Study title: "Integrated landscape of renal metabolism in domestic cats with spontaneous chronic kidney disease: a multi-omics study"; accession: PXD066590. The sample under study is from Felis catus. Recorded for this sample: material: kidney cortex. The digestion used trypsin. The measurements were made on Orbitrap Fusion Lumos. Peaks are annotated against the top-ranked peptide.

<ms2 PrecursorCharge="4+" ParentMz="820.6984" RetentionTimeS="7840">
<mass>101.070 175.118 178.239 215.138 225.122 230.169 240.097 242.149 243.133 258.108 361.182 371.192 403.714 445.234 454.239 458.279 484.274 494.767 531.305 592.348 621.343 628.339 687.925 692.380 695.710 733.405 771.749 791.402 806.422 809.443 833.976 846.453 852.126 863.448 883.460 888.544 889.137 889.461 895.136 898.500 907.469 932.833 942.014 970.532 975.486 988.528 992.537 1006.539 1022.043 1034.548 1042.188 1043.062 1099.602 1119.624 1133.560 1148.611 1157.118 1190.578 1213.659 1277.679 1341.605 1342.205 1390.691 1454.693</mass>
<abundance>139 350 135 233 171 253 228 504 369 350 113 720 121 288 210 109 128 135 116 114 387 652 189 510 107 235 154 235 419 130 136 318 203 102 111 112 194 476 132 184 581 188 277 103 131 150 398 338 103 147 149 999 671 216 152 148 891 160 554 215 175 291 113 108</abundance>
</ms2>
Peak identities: y_1 +R 175.12, y_5 888.54, y_7 2+ +K(tmt)E 687.93, y_9 2+ +YE 833.98, y_10 2+ +E 898.50, y_11 2+ +S 942.01, y_11 3+ 628.34, y_12 2+ +T 992.54, y_13 2+ +T 1043.06, y_13 3+ 695.71, y_14 2+ +I 1099.60, y_14 3+ 733.41, y_15 2+ +D 1157.12, y_15 3+ 771.75, y_16 2+ +L 1213.66, y_16 3+ 809.44, y_17 2+ +Q 1277.68, y_17 3+ 852.13, y_18 2+ +E 1342.21, y_18 3+ 895.14, y_19 3+ +I 932.83, y_20 3+ +I 970.53, b_2 +IQ 242.15, b_3 +E 371.19, b_4 +I 484.27, y_13-NH3 2+ 1034.55, y_15-NH3 2+ 1148.61, b_2-NH3 225.12, internal IT 215.14, internal QE-H2O 240.10, internal EI 243.13, internal QE 258.11, imm(Q) 101.07, cleaved tag 230.17
Match: IQEIIEQLDITTSEYEK(tmt)EK(tmt)LNER
How sure: very strong
Modifications: a TMT 6/10/11-plex tag on K17 and a TMT 6/10/11-plex tag on K19
Molecular formula: C138[13C]8H241N33[15N]2O49
Calculated monoisotopic mass: 3278.7651 Da
Explained intensity: 62%
Bonds covered: 16 of 22
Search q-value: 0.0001
Source protein: 60 kDa heat shock protein, mitochondrial (A0ABI7YC12)
Position in protein: 361-383
Species: Felis catus